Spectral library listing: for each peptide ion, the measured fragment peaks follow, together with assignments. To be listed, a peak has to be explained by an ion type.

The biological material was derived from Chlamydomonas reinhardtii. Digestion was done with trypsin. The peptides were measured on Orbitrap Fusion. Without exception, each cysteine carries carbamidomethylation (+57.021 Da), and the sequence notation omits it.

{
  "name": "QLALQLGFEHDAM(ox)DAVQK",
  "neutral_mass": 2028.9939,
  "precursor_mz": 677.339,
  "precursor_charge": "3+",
  "ms2": [[147.113, 49, "y1"], [157.134, 17, "internal LA-CO"], [185.128, 9, "internal LA"], [214.155, 100, "a2"], [224.140, 44, "b2-H2O"], [225.123, 14, "b2-NH3"], [242.149, 88, "b2"], [257.161, 46, "y2-H2O"], [258.144, 75, "y2-NH3"], [275.170, 39, "y2"], [295.176, 15, "b3-H2O"], [296.160, 38, "b3-NH3"], [313.188, 61, "b3"], [374.240, 9, "y3"], [409.247, 33, "b4-NH3"], [426.271, 9, "b4"], [445.278, 52, "y4"], [483.733, 14, "y9-CH4SO^2+"], [515.734, 13, "y9^2+"], [536.319, 38, "b5-H2O"], [560.304, 12, "y5"], [653.327, 10, "b12-H2O^2+"], [671.335, 16, "precursor-H2O^3+"], [682.301, 45, "y12^2+"], [706.419, 17, "b7-H2O"], [706.844, 17, "y13-CH4SO^2+"], [714.380, 10, "y7-CH4SO"], [738.843, 44, "y13^2+"], [778.376, 17, "y7"], [784.363, 32, "b14-H2O^2+"], [784.866, 37, "b14-H2O^2+ iso1"], [794.361, 44, "y14-NH3^2+"], [802.872, 12, "y14^2+"], [819.880, 14, "b15-H2O^2+"], [820.385, 19, "b15-H2O^2+ iso1"], [829.401, 11, "y8-CH4SO"], [862.933, 13, "y16-CH4SO^2+"], [893.404, 17, "y8"], [894.932, 19, "y16^2+"], [966.465, 17, "y9-CH4SO"], [982.533, 13, "b9-H2O"], [1030.462, 32, "y9"]]
}
Assignment confidence: firm

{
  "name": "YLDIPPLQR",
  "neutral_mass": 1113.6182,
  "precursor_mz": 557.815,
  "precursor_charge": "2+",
  "ms2": [[86.097, 88, "Imm-L/I"], [101.071, 32, "Imm-Q"], [136.075, 69, "Imm-Y"], [175.119, 14, "y1"], [201.123, 16, "internal LD-CO"], [229.118, 12, "internal LD"], [249.160, 35, "a2"], [277.154, 15, "b2"], [392.180, 54, "b3"], [610.362, 100, "y5"], [723.446, 15, "y6"], [838.474, 41, "y7"]]
}
Assignment confidence: firm